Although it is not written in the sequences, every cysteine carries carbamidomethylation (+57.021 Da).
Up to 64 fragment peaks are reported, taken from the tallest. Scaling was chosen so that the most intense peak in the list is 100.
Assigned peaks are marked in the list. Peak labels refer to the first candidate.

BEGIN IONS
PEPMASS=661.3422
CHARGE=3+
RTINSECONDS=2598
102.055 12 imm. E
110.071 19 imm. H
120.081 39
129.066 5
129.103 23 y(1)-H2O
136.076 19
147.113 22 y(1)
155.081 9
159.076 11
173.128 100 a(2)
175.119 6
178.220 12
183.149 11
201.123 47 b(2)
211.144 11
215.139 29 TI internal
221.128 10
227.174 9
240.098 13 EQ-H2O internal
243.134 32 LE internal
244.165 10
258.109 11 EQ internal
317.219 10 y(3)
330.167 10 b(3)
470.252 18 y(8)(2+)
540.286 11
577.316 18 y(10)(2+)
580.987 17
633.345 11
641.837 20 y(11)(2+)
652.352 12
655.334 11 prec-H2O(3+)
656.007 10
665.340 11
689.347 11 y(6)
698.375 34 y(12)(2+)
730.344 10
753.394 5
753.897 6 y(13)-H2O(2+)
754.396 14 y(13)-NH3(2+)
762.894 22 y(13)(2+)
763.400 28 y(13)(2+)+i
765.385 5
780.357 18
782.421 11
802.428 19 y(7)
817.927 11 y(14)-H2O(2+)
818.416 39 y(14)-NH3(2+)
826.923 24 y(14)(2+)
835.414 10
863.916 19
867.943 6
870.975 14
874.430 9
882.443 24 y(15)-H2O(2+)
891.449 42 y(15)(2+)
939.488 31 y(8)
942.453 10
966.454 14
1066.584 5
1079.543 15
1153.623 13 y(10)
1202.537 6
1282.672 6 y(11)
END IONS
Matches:
- SLEQELETIHLENEGLK (0.99)
Modified residues: none | Theoretical neutral mass: 1981.0004 Da | Mass error: +2.2 ppm | Bonds covered: 11 of 16 | Neutral mass: 1981.005 Da | Order taken from the database: S1-L2, T8-I9, E12-E14, G15-L16

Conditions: Experimental condition: run type: standard; material: synthetic tryptic peptide pool. Fragmentation by HCD; spectra measured on Orbitrap Fusion ETD. Material: synthetic peptides.